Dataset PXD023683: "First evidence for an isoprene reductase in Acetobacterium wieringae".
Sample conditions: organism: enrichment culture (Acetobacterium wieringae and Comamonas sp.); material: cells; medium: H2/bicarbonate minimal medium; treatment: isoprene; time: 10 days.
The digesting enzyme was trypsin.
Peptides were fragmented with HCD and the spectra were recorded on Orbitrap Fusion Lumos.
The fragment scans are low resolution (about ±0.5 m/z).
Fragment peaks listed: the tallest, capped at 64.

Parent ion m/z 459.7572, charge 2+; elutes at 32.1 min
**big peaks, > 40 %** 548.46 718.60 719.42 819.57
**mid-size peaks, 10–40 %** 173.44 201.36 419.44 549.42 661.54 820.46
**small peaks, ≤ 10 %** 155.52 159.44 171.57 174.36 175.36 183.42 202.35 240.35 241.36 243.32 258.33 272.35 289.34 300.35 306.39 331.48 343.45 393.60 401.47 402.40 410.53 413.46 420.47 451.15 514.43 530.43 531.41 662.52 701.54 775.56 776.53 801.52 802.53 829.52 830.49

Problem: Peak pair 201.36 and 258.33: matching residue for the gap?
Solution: Observed 56.97, residue mass 57.02, matched to glycine (G).

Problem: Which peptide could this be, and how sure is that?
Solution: VTGIELMR
ID confidence: 0.99
Could also be: none close

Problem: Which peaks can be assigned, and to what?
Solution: 173.44 [a2], 175.36 [y1], 183.42 [b2-H2O], 201.36 [b2], 240.35 [b3-H2O], 258.33 [b3], 289.34 [y2-NH3], 306.39 [y2], 331.48 [y5(2+)], 343.45 [a4], 410.53 [y7(2+)], 419.44 [y3], 420.47 [y3 M+1], 530.43 [y4-H2O], 548.46 [y4], 549.42 [y4 M+1], 661.54 [y5], 662.52 [y5 M+1], 701.54 [y6-NH3], 718.60 [y6], 719.42 [y6 M+1], 801.52 [y7-H2O], 819.57 [y7], 820.46 [y7 M+1]